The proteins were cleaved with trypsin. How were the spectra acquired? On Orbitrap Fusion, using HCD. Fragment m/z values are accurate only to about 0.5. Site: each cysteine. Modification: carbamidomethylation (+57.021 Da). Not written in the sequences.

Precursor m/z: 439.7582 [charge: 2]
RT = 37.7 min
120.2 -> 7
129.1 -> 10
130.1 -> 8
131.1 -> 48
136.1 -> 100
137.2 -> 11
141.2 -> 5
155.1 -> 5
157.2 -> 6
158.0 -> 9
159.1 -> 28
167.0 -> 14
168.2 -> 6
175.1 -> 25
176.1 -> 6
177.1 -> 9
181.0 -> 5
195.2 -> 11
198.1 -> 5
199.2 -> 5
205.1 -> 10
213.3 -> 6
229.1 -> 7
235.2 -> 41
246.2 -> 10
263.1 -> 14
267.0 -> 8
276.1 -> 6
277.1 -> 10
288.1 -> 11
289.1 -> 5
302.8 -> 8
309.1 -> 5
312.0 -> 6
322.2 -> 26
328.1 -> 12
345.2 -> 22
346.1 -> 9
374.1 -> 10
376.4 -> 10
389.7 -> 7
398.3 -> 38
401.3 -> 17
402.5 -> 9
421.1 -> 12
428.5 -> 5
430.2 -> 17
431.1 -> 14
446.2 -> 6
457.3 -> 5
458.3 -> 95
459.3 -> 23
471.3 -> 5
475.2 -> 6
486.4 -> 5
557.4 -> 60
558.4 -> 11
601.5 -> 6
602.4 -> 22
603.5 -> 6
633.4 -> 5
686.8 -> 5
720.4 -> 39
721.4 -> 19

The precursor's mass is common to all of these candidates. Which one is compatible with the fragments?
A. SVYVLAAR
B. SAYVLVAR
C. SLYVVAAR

Candidate B. Matched b and y ions per candidate: 4 for A, 10 for B and 3 for C.

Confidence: near certain, 99%
What each peak is: 175.1 y1 +R | 246.2 y2 +A | 345.2 y3 +V | 458.3 y4 +L | 557.4 y5 +V | 720.4 y6 +Y | 159.1 b2 +SA | 322.2 b3 +Y | 421.1 b4 +V | 633.4 b6 +LV | 229.1 y2-NH3 | 328.1 y3-NH3 | 131.1 a2 | 136.1 immonium Y | 459.3 y4 iso1 | 558.4 y5 iso1 | 721.4 y6 iso1